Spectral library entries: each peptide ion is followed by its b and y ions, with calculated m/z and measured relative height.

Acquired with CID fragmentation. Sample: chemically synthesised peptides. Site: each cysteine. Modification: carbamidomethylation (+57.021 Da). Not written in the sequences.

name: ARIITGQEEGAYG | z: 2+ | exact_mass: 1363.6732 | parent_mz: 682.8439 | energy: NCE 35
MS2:
228.146 1.0 = b2
239.103 16.2 = y2
306.695 0.2 = b6^2
310.140 1.9 = y3
341.230 3.4 = b3
367.161 4.5 = y4
435.246 2.0 = b8^2
454.314 18.5 = b4
496.204 6.8 = y5
528.278 5.3 = b10^2
555.361 9.2 = b5
563.796 36.0 = b11^2
612.383 6.5 = b6
625.246 10.5 = y6
645.328 100.0 = b12^2
647.325 14.9 = y12^2
740.441 8.7 = b7
753.305 1.6 = y7
810.326 5.8 = y8
869.484 8.8 = b8
911.374 13.7 = y9
998.527 14.2 = b9
1024.458 1.6 = y10
1055.548 4.5 = b10
1126.585 53.2 = b11
1137.542 2.0 = y11
//

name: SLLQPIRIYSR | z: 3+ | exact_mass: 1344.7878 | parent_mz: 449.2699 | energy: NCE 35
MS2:
131.579 0.2 = y2^2
175.119 1.3 = y1
201.123 41.5 = b2
213.111 0.3 = y3^2
262.151 0.7 = y2
314.207 14.3 = b3
347.703 4.8 = y5^2
404.245 3.4 = y6^2
404.756 3.4 = b7^2
425.214 3.1 = y3
442.266 1.8 = b4
452.772 4.8 = y7^2
461.298 0.5 = b8^2
516.801 100.0 = y8^2
538.298 3.0 = y4
539.319 0.8 = b5
542.829 1.8 = b9^2
629.885 2.7 = y10^2
652.403 1.3 = b6
694.399 0.1 = y5
808.504 0.2 = b7
904.536 0.1 = y7
921.588 0.1 = b8
//

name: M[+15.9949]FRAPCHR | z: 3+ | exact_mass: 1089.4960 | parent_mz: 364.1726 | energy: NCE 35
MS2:
156.593 2.0 = y2^2
175.119 25.3 = y1
226.110 4.5 = b3^2
261.628 14.4 = b4^2
285.134 27.1 = y4^2
295.111 5.5 = b2
310.155 19.3 = b5^2
312.178 27.3 = y2
320.653 5.2 = y5^2
390.170 9.8 = b6^2
398.703 67.5 = y6^2
451.212 4.4 = b3
458.699 19.2 = b7^2
472.209 100.0 = y3
472.238 100.0 = y7^2
522.249 12.4 = b4
569.261 8.7 = y4
619.302 1.2 = b5
640.298 0.9 = y5
779.333 1.3 = b6
//

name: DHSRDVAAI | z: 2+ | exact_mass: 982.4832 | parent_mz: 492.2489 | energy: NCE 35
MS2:
203.139 5.7 = y2
253.093 2.7 = b2
274.176 2.1 = y3
306.130 0.9 = b5^2
340.125 1.6 = b3
355.664 3.1 = b6^2
366.206 0.5 = y7^2
373.245 2.1 = y4
391.183 18.8 = b7^2
426.702 100.0 = b8^2
434.735 11.8 = y8^2
496.226 0.2 = b4
611.253 2.2 = b5
644.373 1.4 = y6
710.322 6.8 = b6
731.405 6.8 = y7
781.359 11.1 = b7
852.396 7.9 = b8
//

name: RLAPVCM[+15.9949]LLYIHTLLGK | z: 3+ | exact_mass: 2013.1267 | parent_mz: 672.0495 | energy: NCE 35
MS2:
204.134 2.8 = y2
219.645 2.4 = b4^2
266.179 2.3 = y5^2
269.179 3.5 = b5^2
270.192 4.1 = b2
317.218 11.2 = y3
334.708 9.8 = y6^2
341.230 12.0 = b3
349.194 5.6 = b6^2
391.250 11.8 = y7^2
422.712 15.5 = b7^2
430.302 16.3 = y4
438.282 3.8 = b4
472.782 20.6 = y8^2
479.254 39.1 = b8^2
529.324 13.4 = y9^2
531.350 26.5 = y5
535.796 41.5 = b9^2
537.351 65.5 = b5
617.328 42.9 = b10^2
659.384 43.9 = y11^2
668.409 0.1 = y6
697.381 13.6 = b6
739.399 23.4 = y12^2
742.399 23.5 = b12^2
781.493 45.8 = y7
792.923 16.7 = b13^2
837.460 8.7 = y14^2
844.417 37.4 = b7
849.465 26.0 = b14^2
929.520 7.9 = y16^2
934.518 26.2 = b16^2
944.556 100.0 = y8
957.501 38.2 = b8
1057.641 32.4 = y9
1070.585 17.0 = b9
1170.724 9.2 = y10
1233.648 8.5 = b10
1317.760 1.3 = y11
1346.732 4.5 = b11
1477.791 0.4 = y12
//

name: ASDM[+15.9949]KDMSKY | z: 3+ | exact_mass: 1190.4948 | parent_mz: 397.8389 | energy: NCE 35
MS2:
159.076 12.0 = b2
182.081 9.4 = y1
274.103 3.4 = b3
275.121 1.8 = b5^2
310.176 3.5 = y2
332.634 8.9 = b6^2
386.189 41.6 = y6^2
397.208 3.9 = y3
398.154 3.6 = b7^2
441.670 2.5 = b8^2
459.707 21.7 = y7^2
505.718 13.1 = b9^2
517.220 100.0 = y8^2
528.249 2.5 = y4
560.736 65.1 = y9^2
664.261 3.6 = b6
882.333 0.4 = b8
//

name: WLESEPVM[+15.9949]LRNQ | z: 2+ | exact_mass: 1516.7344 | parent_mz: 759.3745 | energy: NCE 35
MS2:
261.119 1.5 = y2
300.171 6.9 = b2
417.220 10.1 = y3
429.213 9.2 = b3
437.234 4.7 = y7^2
501.755 0.9 = y8^2
516.245 3.9 = b4
530.305 12.3 = y4
545.271 1.0 = y9^2
609.793 10.2 = y10^2
629.318 0.9 = b10^2
645.288 24.2 = b5
666.335 5.0 = y11^2
677.340 12.8 = y5
686.340 6.2 = b11^2
742.341 10.3 = b6
776.408 1.6 = y6
841.409 3.3 = b7
873.461 100.0 = y7
988.444 4.6 = b8
1002.504 9.6 = y8
1089.536 22.8 = y9
1101.529 4.8 = b9
1218.578 18.3 = y10
1257.630 4.6 = b10
1331.662 0.6 = y11
1371.673 2.3 = b11
//

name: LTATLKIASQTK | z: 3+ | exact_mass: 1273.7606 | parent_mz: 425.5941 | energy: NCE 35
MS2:
124.584 0.1 = y2^2
147.113 0.3 = y1
215.139 25.2 = b2
232.129 0.2 = y4^2
248.160 0.6 = y2
267.648 1.0 = y5^2
286.176 0.2 = b3
314.705 1.2 = b6^2
324.190 10.2 = y6^2
371.247 2.5 = b7^2
376.219 0.9 = y3
387.224 4.7 = b4
388.237 3.9 = y7^2
444.779 4.8 = y8^2
450.282 0.1 = b9^2
463.251 7.4 = y4
495.303 20.2 = y9^2
514.311 0.5 = b10^2
534.288 9.4 = y5
564.835 1.9 = b11^2
581.346 100.0 = y11^2
628.403 2.7 = b6
647.372 5.4 = y6
741.487 0.9 = b7
775.467 0.4 = y7
812.524 0.1 = b8
888.551 0.1 = y8
899.556 0.1 = b9
989.599 0.1 = y9
1027.615 0.1 = b10
//

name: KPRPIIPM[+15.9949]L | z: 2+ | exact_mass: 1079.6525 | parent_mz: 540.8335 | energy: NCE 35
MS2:
226.155 0.8 = b2
240.158 0.1 = b4^2
279.137 4.3 = y2
353.242 0.4 = b6^2
376.190 79.9 = y3
382.256 2.7 = b3
401.769 4.3 = b7^2
428.260 0.1 = y7^2
475.286 33.8 = b8^2
476.786 2.9 = y8^2
479.309 0.3 = b4
489.274 3.5 = y4
592.393 3.9 = b5
602.358 0.1 = y5
699.411 2.4 = y6
705.477 100.0 = b6
802.530 1.0 = b7
855.512 1.5 = y7
949.565 0.4 = b8
952.565 6.4 = y8
//

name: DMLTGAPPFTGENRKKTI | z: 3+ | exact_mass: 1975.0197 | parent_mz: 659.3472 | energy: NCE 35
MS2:
233.150 0.2 = y2
245.173 0.4 = y4^2
247.075 8.1 = b2
323.224 0.3 = y5^2
360.159 7.1 = b3
361.245 1.4 = y3
380.245 0.8 = y6^2
461.206 9.9 = b4
473.277 0.8 = y8^2
489.340 0.2 = y4
518.228 1.3 = b5
589.265 7.9 = b6
597.336 0.8 = y10^2
645.441 0.8 = y5
645.862 0.4 = y11^2
686.318 0.6 = b7
694.388 33.0 = y12^2
729.907 12.5 = y13^2
744.351 1.8 = b14^2
758.418 88.5 = y14^2
759.484 11.6 = y6
783.371 0.4 = b8
808.941 100.0 = y15^2
865.483 38.3 = y16^2
872.446 0.9 = b16^2
888.526 0.2 = y7
922.970 3.7 = b17^2
931.004 0.7 = y17^2
945.548 0.2 = y8
1031.487 0.1 = b10
1046.595 0.1 = y9
1088.508 0.1 = b11
1193.664 0.1 = y10
1217.551 0.1 = b12
1290.716 0.1 = y11
//

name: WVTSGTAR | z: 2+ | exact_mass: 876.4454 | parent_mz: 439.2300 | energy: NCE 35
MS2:
175.119 0.6 = y1
246.132 1.1 = y5^2
246.156 1.1 = y2
286.155 36.6 = b2
296.656 0.3 = y6^2
346.190 0.1 = y7^2
347.204 1.3 = y3
387.203 6.0 = b3
404.225 6.0 = y4
474.235 1.2 = b4
491.257 9.3 = y5
531.256 0.4 = b5
592.305 100.0 = y6
632.304 0.2 = b6
691.373 3.3 = y7
703.341 0.3 = b7
//